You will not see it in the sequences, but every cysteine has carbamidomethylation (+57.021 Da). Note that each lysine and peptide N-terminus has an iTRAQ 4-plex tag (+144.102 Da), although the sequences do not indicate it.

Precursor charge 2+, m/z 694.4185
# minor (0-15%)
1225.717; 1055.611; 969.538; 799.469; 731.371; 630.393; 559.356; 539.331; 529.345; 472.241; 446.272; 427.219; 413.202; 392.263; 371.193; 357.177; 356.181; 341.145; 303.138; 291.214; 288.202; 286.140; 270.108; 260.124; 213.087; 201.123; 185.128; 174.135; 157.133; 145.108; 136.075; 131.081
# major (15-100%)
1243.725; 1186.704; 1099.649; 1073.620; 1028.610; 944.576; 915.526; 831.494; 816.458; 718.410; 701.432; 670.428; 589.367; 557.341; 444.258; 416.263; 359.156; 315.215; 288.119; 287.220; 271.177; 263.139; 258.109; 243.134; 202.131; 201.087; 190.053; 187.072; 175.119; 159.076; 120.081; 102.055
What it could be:
- GLELLETSLLR	99%
Elemental formula: C59[13C]3H110N15[15N]O19 | Calculated monoisotopic mass: 1386.8204 Da | Mass error: +1.5 ppm | Share of listed intensity explained: 41% | Cleavages seen: 8 of 10 | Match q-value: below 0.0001 | Protein match: Glomulin (Glmn, Q8BZM1) | Position in protein: 334-344 | Organism: Mus musculus | Neutral mass: 1386.822 Da | Order not fixed by the main ion series: T7-L9
Fragment assignments:
175.119	y1 +R
288.202	y2 +L
589.367	y5 +TSL
718.410	y6 +E
831.494	y7 +L
944.576	y8 +L
1073.620	y9 +E
1186.704	y10 +L
202.131	b1 +G
315.215	b2 +L
444.258	b3 +E
557.341	b4 +L
670.428	b5 +L
799.469	b6 +E
271.177	y2-NH3
1055.611	y9-H2O
539.331	b4-H2O
969.538	b8-H2O
174.135	a1
287.220	a2
416.263	a3
529.345	a4
102.055	imm E
145.108	whole tag

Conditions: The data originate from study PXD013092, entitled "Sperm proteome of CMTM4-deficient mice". Source organism: Mus musculus. Conditions of this sample: material: sperm; itraq mix: Cmtm4 knockout and wild type. The protease here was trypsin. Spectrometer: Q Exactive.